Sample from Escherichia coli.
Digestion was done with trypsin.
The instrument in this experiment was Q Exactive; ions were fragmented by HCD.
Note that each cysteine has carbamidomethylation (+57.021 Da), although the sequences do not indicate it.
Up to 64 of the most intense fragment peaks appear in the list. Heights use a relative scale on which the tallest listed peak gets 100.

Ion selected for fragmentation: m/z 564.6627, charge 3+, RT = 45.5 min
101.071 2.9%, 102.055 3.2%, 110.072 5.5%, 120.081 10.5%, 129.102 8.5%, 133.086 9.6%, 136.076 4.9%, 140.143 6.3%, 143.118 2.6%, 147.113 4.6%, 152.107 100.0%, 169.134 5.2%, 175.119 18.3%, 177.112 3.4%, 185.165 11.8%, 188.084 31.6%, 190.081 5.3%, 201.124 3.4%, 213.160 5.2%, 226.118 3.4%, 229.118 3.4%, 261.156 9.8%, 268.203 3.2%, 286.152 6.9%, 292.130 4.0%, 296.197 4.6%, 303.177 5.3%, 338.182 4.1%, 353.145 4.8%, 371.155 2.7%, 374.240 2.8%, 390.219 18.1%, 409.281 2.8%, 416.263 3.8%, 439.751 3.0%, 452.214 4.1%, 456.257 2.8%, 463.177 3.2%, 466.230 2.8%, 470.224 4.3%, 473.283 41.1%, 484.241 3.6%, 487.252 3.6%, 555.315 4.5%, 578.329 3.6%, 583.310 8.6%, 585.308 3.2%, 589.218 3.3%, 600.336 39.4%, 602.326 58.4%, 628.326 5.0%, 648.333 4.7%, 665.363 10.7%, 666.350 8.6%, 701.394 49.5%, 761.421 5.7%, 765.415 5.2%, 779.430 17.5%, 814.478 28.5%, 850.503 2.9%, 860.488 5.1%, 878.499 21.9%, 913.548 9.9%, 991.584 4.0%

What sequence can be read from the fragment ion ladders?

Taking the precursor at m/z 564.6627 with its charge of 3+, we get a neutral mass of 1690.966 Da.

y ions in order from the C-terminus, measured from water plus a proton (19.018):
y1 175.119: +156.101 = R
y2 303.177: +128.058 = Q
y3 416.263: +113.086 = L/I
y4 473.283: +57.020 = G
y5 602.326: +129.043 = E
y6 701.394: +99.068 = V
y7 814.478: +113.084 = L/I
y8 913.548: +99.070 = V
From the last y ion to the intact peptide (MH+): 778.43 = a gap that this step does not resolve

The b ions, taken from the N-terminus, build up from a proton (1.007):
b(n) 484.241: +483.234 = a gap that this step does not resolve
b(n) 583.310: +99.069 = V
b(n) 779.430: +196.120 = a gap that could be P + V
b(n) 878.499: +99.069 = V
b(n) 991.584: +113.085 = L/I

What the steps support is <gap 483.234>V<gap 196.120>VLVEGLQR; they leave the rest open. L = Leu or Ile.

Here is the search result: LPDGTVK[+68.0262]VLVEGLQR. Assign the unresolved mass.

LPDGT weighs 483.233, for the gap of 483.234.
K[+68.0262] weighs 196.121, for the gap of 196.120.
Total: 1690.962 Da calculated, 1690.966 Da from the precursor.

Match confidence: very high, 99%
Peak identities: 101.071 = imm(Q); 102.055 = imm(E); 175.119 = y1; 185.165 = VL-CO internal; 201.124 = TV internal; 213.160 = VL internal; 229.118 = VE internal; 268.203 = VK[+68.0262]-CO internal; 286.152 = y2-NH3; 296.197 = VK[+68.0262] internal; 303.177 = y2; 371.155 = PDGT internal; 390.219 = b7^2; 409.281 = K[+68.0262]VL internal; 416.263 = y3; 439.751 = b8^2; 456.257 = y4-NH3; 466.230 = b5-H2O; 470.224 = PDGTV internal; 473.283 = y4; 484.241 = b5; 555.315 = a6; 583.310 = b6; 602.326 = y5; 666.350 = PDGTVK[+68.0262] internal; 701.394 = y6; 761.421 = b7-H2O; 779.430 = b7; 814.478 = y7; 850.503 = a8; 860.488 = b8-H2O; 878.499 = b8; 913.548 = y8; 991.584 = b9